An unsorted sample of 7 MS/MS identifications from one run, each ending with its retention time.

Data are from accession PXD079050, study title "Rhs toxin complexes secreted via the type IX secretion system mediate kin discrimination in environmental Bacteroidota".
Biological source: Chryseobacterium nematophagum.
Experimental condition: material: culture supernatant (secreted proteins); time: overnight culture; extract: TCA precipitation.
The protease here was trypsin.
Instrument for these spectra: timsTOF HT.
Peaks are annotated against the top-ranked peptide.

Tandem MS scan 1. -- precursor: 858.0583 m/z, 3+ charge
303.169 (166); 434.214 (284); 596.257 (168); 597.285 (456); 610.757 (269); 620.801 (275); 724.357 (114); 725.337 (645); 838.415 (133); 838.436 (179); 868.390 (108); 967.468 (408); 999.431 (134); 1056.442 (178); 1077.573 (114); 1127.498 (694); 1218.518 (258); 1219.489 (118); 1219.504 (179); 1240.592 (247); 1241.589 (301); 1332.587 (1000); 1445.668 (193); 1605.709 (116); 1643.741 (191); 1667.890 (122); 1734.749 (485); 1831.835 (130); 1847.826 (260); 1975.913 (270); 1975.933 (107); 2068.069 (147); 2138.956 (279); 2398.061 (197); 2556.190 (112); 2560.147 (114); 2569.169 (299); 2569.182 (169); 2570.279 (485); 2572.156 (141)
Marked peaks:
434.214 y_3
597.285 y_4
620.801 y_9^2
725.337 y_5
838.415 y_6
967.468 y_7
999.431 b_8
1056.442 b_9
1127.498 y_8
1219.504 b_10
1240.592 y_9
1241.589 y_9 13C
1332.587 b_11
1445.668 b_12
1605.709 b_13
1734.749 b_14
1847.826 b_15
1975.913 b_16
2138.956 b_17
2398.061 b_19
2572.156 precursor
Best hit: TGYHTEYFGYILC(cam)ELQYMQR [99%]
Recorded at 0.4 min

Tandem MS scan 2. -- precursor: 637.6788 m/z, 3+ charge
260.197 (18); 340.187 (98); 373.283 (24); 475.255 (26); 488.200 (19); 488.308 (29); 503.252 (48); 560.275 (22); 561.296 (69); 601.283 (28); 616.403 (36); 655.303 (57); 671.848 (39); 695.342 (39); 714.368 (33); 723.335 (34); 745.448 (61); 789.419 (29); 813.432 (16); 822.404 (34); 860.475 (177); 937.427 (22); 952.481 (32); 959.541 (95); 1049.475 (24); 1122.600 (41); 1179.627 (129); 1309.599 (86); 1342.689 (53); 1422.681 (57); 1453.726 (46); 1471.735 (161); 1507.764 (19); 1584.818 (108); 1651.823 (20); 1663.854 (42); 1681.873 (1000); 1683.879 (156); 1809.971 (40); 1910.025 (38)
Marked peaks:
260.197 y_2
340.187 int(PLE)
373.283 y_3
488.200 int(DEKD)
488.308 y_4
503.252 int(PLEY)
560.275 int(PLEYG)
561.296 y_14^3
616.403 y_5
671.848 y_11^2
723.335 int(PLEYGY)
745.448 y_6
789.419 b_7
860.475 y_7
952.481 b_8
959.541 y_8
1122.600 y_9
1179.627 y_10
1342.689 y_11
1453.726 y_12-18
1471.735 y_12
1584.818 y_13
1651.823 b_14
1663.854 y_14-18
1681.873 y_14
1809.971 y_15
Best hit: TKPLEYGYVDEKDILK [99%]
Recorded at 34.9 min

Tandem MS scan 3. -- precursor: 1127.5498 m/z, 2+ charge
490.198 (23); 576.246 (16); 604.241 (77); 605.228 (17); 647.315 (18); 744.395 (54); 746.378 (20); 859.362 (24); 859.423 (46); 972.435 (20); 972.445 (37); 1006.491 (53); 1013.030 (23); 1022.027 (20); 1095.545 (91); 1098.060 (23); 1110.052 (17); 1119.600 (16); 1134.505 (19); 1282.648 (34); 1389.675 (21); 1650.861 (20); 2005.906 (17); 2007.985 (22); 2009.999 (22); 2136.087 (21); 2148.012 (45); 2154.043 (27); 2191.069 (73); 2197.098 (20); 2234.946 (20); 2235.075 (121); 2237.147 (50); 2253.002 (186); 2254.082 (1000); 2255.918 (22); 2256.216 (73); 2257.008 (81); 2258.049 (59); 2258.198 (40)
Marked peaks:
490.198 b_4
576.246 a_5
604.241 b_5
744.395 y_6
859.362 b_8
859.423 y_7
972.445 b_9
1006.491 y_8
1095.545 precursor-64^2
1119.600 y_9
1282.648 y_10
1650.861 y_14
2007.985 y_17
2254.082 precursor
Best hit: M(ox)VNENPSALYLFDQELAQR [99%]
Recorded at 52.5 min

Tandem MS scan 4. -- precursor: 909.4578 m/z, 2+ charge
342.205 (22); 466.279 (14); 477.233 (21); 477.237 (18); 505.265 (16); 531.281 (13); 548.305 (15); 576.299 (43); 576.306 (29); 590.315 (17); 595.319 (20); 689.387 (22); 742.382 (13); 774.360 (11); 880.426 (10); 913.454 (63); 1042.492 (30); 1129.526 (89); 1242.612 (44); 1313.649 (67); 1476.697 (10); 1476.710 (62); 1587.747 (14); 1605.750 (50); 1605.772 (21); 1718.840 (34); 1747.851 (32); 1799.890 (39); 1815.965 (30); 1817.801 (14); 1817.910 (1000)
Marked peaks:
342.205 b_3
466.279 y_3
477.233 int(LEYA)
505.265 b_4
548.305 a_5
576.306 b_5
595.319 y_4
689.387 b_6
742.382 y_5
913.454 y_7
1042.492 y_8
1129.526 y_9
1242.612 y_10
1313.649 y_11
1476.710 y_12
1587.747 y_13-18
1605.750 y_13
1718.840 y_14
1817.910 precursor
Best hit: VLEYALSEGNFEYRK [99%]
Recorded at 37.2 min

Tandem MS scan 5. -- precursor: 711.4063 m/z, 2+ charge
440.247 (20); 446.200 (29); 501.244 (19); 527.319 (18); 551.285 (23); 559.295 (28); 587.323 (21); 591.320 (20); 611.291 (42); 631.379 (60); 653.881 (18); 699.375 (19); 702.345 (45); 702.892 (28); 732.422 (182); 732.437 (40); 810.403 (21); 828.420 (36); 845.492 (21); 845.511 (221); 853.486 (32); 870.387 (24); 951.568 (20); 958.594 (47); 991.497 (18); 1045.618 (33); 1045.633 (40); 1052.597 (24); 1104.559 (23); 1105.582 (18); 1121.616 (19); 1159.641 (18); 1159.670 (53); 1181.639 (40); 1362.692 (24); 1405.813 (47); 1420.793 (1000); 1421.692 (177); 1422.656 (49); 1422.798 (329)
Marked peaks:
446.200 b_4-18
631.379 y_6
702.892 precursor-17^2
732.422 y_7
845.511 y_8
958.594 y_9
1045.618 y_10
1159.670 y_11
Best hit: VYNSLITGNLTVK [99%]
Recorded at 40.8 min

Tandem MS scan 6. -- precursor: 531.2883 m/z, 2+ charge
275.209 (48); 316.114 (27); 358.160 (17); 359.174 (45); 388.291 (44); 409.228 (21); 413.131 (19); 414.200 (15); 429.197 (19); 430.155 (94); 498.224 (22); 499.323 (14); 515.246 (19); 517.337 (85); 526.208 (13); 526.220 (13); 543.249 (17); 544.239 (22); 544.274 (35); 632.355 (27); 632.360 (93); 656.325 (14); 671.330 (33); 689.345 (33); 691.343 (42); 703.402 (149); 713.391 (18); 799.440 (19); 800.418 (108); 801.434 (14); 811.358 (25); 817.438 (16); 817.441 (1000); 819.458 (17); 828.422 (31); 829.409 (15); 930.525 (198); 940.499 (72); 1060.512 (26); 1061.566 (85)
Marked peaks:
275.209 y_2
316.114 int(ADE)
358.160 int(DEL)
359.174 b_3
388.291 y_3
409.228 y_7^2
414.200 int(INAD)
429.197 int(ADEL)
430.155 int(NADE)
499.323 y_4-18
517.337 y_4
632.360 y_5
703.402 y_6
799.440 y_7-18
800.418 y_7-17
817.441 y_7
930.525 y_8
1061.566 precursor
Best hit: MINADELKK [99%]
Recorded at 23.3 min

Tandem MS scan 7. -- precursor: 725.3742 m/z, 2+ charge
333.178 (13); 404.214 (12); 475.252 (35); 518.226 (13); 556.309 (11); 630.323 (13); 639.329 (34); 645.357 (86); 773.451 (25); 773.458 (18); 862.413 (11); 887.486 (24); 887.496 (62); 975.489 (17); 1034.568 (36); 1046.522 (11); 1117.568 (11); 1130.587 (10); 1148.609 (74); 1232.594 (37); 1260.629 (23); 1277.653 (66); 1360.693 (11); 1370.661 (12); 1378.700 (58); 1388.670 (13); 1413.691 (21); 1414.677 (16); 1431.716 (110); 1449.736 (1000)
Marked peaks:
333.178 y_3
404.214 y_4
475.252 y_5
630.323 y_12-18^2
639.329 y_12^2
645.357 y_7
773.451 y_8
862.413 b_8
887.496 y_9
975.489 b_9
1034.568 y_10
1046.522 b_10
1117.568 b_11
1148.609 y_11
1232.594 b_12
1260.629 y_12-17
1277.653 y_12
1360.693 y_13-18
1378.700 y_13
1449.736 precursor
Best hit: ATENFNKGLAADAK [99%]
Recorded at 22.7 min